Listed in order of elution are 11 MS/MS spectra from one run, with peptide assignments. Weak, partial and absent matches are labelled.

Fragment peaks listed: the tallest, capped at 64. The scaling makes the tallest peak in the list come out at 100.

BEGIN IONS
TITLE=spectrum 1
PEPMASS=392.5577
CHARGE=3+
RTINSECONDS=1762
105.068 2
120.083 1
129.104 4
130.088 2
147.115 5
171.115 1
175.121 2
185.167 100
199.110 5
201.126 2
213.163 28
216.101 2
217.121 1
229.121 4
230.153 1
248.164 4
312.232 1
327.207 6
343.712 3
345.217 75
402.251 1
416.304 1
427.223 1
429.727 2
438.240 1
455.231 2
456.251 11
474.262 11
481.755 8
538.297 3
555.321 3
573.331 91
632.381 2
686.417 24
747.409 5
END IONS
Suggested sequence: VLSQDTDKLR selected as M+1
Confidence: 99%
Ion assignments: 185.167 a2 | 213.163 b2 | 481.755 y8++ | 747.409 y6 | 538.297 y9++ | 175.121 y1 | 429.727 y7-NH3++ | 632.381 y5 | 416.304 y3 | 438.240 y7++

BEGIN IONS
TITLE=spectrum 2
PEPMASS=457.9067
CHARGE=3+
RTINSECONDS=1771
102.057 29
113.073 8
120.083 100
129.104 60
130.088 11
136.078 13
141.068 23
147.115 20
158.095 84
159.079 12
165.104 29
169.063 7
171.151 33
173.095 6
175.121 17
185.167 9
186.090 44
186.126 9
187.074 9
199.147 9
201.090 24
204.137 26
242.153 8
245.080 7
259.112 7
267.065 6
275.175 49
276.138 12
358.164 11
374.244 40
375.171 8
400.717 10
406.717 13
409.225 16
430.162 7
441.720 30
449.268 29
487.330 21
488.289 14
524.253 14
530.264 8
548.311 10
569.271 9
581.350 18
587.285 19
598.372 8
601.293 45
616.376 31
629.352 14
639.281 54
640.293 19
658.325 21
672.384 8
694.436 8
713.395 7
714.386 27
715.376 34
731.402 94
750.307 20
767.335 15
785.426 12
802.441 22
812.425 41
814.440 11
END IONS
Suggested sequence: KQASDAIAEEAT[Dehydrated]R
Confidence: 20%
Other candidates: KQASDAIAEE[Dehydrated]ATR 10%; KQASDAIAE[Dehydrated]EATR 10%; something unlisted 60%
Ion assignments (top candidate): 120.083 b2-H2O++ | 158.095 y1-NH3 | 102.057 Imm-E | 165.104 y3++ | 714.386 b7 | 658.325 y6 | 587.285 y5 | 175.121 y1 | 785.426 b8 | 569.271 y5-H2O | 530.264 b5

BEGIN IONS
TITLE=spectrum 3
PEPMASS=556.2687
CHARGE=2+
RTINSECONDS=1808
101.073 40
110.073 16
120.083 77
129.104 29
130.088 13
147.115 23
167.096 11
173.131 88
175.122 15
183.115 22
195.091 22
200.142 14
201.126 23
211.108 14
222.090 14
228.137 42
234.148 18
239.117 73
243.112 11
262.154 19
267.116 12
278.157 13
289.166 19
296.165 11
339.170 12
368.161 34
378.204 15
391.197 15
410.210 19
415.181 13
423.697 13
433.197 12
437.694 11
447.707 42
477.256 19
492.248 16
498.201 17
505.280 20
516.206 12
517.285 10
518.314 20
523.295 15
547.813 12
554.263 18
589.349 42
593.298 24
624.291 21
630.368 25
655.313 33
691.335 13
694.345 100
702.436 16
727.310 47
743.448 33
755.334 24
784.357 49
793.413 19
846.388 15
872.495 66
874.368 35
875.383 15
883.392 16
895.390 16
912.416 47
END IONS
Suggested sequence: LNQMM[Oxidation]AQMK selected as M+1
Confidence: 85%
Other candidates: something unlisted 15%
Ion assignments: 228.137 b2 | 101.073 Imm-Q | 129.104 y1-H2O | 755.334 y6 | 147.115 y1 | 624.291 y5 | 477.256 y4 | 883.392 y7 | 200.142 a2 | 211.108 b2-NH3 | 278.157 y2 | 691.335 y6-CH4SO | 130.088 y1-NH3 | 339.170 b3-NH3

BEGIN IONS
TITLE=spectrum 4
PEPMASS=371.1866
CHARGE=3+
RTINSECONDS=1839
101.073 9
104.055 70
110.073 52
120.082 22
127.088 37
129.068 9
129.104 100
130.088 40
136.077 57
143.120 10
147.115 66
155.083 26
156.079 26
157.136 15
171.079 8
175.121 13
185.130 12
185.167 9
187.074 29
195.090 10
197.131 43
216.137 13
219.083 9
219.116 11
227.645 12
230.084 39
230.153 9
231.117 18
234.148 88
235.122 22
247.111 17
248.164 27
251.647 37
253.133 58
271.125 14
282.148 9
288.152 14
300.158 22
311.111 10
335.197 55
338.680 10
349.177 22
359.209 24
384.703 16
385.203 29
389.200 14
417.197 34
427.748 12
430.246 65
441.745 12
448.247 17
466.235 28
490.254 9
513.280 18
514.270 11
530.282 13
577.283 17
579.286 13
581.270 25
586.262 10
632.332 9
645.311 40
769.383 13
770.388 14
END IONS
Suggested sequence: MREIDMSTK selected as M+1
Confidence: 99%
Ion assignments: 129.104 y1-H2O | 104.055 Imm-M | 147.115 y1 | 335.197 y3 | 130.088 y1-NH3 | 645.311 b5 | 417.197 b3 | 466.235 y4 | 248.164 y2 | 581.270 y5 | 288.152 b2 | 389.200 a3 | 271.125 b2-NH3 | 530.282 b4 | 514.270 internal-REID | 490.254 y8++ | 230.153 y2-H2O

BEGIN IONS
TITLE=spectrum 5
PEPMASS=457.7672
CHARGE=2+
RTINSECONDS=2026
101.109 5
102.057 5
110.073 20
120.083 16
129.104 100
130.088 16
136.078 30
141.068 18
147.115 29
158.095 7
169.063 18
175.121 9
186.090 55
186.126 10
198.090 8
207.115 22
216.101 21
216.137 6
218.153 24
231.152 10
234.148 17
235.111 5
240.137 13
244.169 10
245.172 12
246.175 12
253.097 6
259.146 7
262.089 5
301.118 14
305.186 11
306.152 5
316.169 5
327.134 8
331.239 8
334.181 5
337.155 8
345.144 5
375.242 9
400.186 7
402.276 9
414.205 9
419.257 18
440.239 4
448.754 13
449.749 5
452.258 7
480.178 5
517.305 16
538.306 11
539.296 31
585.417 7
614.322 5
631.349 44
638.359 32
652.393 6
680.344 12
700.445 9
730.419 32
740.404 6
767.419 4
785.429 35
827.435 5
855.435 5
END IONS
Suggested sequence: KFVSFASK selected as M+1
Confidence: 99%
Ion assignments: 129.104 y1-H2O | 785.429 y7 | 638.359 y6 | 147.115 y1 | 234.148 y2 | 130.088 y1-NH3 | 120.083 Imm-F | 448.754 parent-NH3++ | 305.186 y3 | 375.242 b3 | 452.258 y4 | 259.146 b2-NH3 | 216.137 y2-H2O | 334.181 internal-FVS | 101.109 a1 | 316.169 internal-FVS-H2O | 767.419 b7

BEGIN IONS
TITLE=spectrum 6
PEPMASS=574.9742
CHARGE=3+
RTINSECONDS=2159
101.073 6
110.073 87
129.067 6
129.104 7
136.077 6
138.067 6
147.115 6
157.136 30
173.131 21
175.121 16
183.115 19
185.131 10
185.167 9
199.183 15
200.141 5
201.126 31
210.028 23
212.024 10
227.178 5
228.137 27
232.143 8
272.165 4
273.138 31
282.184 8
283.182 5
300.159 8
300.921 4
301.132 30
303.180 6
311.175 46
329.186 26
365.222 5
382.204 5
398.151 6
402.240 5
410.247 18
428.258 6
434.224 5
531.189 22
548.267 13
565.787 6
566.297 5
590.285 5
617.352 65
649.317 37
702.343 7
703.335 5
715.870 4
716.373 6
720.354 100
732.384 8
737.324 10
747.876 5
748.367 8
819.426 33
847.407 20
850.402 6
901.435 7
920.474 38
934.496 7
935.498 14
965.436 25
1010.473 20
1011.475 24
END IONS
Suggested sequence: unidentified

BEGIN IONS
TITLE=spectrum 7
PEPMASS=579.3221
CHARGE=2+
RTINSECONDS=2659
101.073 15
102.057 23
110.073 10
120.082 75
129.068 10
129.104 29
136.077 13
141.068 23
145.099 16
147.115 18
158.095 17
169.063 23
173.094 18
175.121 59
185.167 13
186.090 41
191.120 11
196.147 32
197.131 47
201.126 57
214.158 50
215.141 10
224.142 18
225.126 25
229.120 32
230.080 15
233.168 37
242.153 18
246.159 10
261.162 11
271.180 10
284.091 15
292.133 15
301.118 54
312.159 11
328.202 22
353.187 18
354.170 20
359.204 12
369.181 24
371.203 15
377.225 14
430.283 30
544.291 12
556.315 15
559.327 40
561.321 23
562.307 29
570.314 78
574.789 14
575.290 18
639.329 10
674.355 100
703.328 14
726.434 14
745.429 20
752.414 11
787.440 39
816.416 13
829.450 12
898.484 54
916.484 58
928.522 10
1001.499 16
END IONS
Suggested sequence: QIELN[Deamidated]EALAR
Confidence: 99%
Ion assignments: 674.355 y6 | 570.314 parent-H2O++ | 175.121 y1 | 916.484 y8 | 214.158 a2 | 559.327 y5 | 787.440 y7 | 430.283 y4 | 225.126 b2-NH3 | 102.057 Imm-E | 354.170 b3-NH3 | 224.142 b2-H2O | 353.187 b3-H2O | 242.153 b2 | 158.095 y1-NH3 | 101.073 a1 | 246.159 y2

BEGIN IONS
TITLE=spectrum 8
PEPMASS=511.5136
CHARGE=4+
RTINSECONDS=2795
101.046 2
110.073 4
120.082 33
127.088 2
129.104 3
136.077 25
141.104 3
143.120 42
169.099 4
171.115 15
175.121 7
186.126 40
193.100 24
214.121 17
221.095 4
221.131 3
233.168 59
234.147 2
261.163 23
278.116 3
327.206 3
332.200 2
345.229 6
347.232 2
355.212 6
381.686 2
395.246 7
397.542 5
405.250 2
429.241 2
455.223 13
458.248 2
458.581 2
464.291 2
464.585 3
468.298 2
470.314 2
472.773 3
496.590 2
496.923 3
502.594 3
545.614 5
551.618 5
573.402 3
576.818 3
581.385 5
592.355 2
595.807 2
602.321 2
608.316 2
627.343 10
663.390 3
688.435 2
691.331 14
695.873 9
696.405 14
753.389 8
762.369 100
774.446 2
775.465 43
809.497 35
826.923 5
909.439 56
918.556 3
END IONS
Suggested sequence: GYGIFN[Deamidated]HTYAEYRPVVR
Confidence: 98%
Ion assignments: 120.082 Imm-F | 136.077 Imm-Y | 193.100 a2 | 627.343 y10++ | 695.873 y11++ | 753.389 y12++ | 175.121 y1 | 395.246 y6++ | 826.923 y13++ | 551.618 y13+++ | 221.095 b2 | 110.073 Imm-H | 576.818 y9++ | 278.116 b3 | 502.594 y12+++ | 608.316 y15+++ | 470.314 y4

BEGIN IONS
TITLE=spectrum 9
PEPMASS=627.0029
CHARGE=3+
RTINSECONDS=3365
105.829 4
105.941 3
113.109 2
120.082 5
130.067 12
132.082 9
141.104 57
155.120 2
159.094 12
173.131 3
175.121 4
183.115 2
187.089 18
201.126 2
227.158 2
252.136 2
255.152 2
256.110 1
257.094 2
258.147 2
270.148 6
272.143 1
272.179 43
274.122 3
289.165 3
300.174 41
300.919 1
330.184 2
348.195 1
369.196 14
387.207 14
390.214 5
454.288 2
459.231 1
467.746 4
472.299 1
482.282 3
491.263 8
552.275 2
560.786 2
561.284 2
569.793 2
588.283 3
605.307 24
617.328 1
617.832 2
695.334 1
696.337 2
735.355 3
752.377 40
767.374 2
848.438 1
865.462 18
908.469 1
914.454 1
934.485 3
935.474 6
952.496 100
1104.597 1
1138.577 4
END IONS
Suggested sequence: SLTERM[Oxidation]SIFGSIGKATY selected as M+2
Confidence: 35%
Other candidates: something unlisted 65%
Ion assignments: 270.148 y5++ | 120.082 Imm-F | 1138.577 b10 | 467.746 b8++ | 934.485 b8 | 173.131 a2 | 561.284 b10-NH3++ | 201.126 b2 | 183.115 b2-H2O | 569.793 b10++ | 560.786 b10-H2O++ | 848.438 b16++ | 459.231 b8-NH3++

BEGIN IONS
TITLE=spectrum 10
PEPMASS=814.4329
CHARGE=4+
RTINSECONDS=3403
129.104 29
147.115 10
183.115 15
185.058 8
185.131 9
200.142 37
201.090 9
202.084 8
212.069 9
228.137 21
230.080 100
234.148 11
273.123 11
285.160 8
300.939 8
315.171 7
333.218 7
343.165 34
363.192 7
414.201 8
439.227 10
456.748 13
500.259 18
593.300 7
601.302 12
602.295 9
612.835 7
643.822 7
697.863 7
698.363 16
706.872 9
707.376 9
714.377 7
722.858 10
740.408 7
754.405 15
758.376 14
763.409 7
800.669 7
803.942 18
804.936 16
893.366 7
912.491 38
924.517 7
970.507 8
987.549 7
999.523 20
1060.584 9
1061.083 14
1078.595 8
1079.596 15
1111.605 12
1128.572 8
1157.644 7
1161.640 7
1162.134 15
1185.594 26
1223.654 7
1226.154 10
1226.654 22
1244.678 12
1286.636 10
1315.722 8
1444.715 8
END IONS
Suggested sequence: QVIDYLLSHGTQGLVIAGTTGESPTLTHSEK selected as M+2
Confidence: 85%
Other candidates: something unlisted 15%
Ion assignments: 912.491 y8 | 200.142 a2 | 129.104 y1-H2O | 1185.594 y11 | 228.137 b2 | 999.523 y9 | 500.259 y9++ | 803.942 b15-H2O++ | 698.363 b13-NH3++ | 754.405 b14-H2O++ | 758.376 y15++ | 456.748 y8++ | 601.302 y5 | 147.115 y1 | 1286.636 y12 | 439.227 b4-NH3 | 722.858 y14++ | 602.295 b5-NH3 | 707.376 b13++ isotope | 185.131 internal-IA | 706.872 b13++ | 1128.572 y10 | 1444.715 y14 | 697.863 b13-H2O++ | 593.300 y11++ | 763.409 b14++ | 363.192 y3 | 643.822 y12++ | 924.517 b18-H2O++

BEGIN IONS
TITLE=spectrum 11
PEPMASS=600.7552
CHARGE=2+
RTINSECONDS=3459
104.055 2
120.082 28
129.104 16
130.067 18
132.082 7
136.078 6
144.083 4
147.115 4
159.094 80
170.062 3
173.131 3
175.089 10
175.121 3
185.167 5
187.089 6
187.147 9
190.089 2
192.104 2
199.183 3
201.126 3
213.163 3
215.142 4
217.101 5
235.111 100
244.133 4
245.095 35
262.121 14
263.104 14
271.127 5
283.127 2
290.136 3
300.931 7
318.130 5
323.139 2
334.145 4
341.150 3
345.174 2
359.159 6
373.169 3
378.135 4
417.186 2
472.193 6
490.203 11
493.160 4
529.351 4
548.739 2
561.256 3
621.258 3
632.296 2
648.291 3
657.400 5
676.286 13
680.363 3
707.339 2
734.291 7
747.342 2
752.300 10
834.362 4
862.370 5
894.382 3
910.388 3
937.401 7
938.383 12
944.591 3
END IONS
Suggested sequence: DFDDKMWWG selected as M+1
Confidence: 98%
Ion assignments: 235.111 a2 | 159.094 Imm-W | 245.095 b2-H2O | 120.082 Imm-F | 263.104 b2 | 262.121 y2 | 938.383 b7 | 490.203 internal-DDKM | 752.300 b6 | 734.291 b6-H2O | 937.401 y7 | 359.159 internal-DDK | 318.130 internal-MW | 493.160 b4 | 378.135 b3 | 244.133 internal-DK | 373.169 internal-WW | 621.258 b5 | 910.388 a7 | 561.256 internal-DKMW | 290.136 internal-MW-CO | 345.174 internal-WW-CO | 707.339 y5 | 104.055 Imm-M

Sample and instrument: Sample conditions: material: bacterial cells; medium: meat simulation medium; time: exponential growth phase. Peptides were produced with trypsin as the protease. Setup: Q Exactive HF-X, HCD.